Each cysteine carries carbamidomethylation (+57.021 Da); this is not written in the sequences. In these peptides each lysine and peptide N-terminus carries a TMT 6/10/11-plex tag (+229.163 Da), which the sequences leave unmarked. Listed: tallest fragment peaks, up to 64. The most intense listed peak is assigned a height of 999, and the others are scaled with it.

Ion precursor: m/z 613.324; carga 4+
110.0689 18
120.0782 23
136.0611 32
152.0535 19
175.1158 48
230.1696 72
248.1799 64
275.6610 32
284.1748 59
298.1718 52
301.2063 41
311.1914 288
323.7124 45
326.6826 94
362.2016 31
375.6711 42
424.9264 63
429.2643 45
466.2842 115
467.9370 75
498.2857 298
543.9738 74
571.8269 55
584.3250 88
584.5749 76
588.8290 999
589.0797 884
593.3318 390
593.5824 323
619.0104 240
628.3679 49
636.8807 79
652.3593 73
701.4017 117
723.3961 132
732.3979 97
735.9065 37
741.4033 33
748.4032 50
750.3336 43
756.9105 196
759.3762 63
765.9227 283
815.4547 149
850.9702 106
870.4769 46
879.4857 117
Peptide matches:
  AQS(+79.97)PGAVEEILDRENKR: almost certain, 99%
Monoisotopic mass: 2449.2732 Da; Explained intensity: 74%; Protein match: BET1-like protein (BET1L, Q9NYM9); Measured neutral mass: 2449.267 Da; Stretches of unproven order: I10-D12, R13-E14, N15-K16
Assignments: 588.8290 = p-H3PO4^4+ | 589.0797 = p-H3PO4^4+ 13C | 498.2857 = b3-H3PO4 | 311.1914 = y5^3+ | 765.9227 = y10^2+ | 619.0104 = y14^3+ | 756.9105 = y10-H2O^2+ | 815.4547 = y11^2+ | 723.3961 = b6-H3PO4 | 879.4857 = y13^2+ | 701.4017 = y9^2+ | 466.2842 = y5^2+ | 850.9702 = y12^2+ | 636.8807 = y8^2+ | 467.9370 = y9^3+ | 543.9738 = y11^3+ | 652.3593 = b5-H3PO4 | 230.1696 = intact tag | 424.9264 = y8^3+ | 571.8269 = y7-NH3^2+ | 628.3679 = y8-NH3^2+ | 175.1158 = y1 | 870.4769 = y13-H2O^2+ | 429.2643 = b2 | 323.7124 = y3^2+ | 750.3336 = b5 | 301.2063 = b1

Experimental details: Derived from Homo sapiens. Proteolytic enzyme: trypsin. Data were collected on Q Exactive.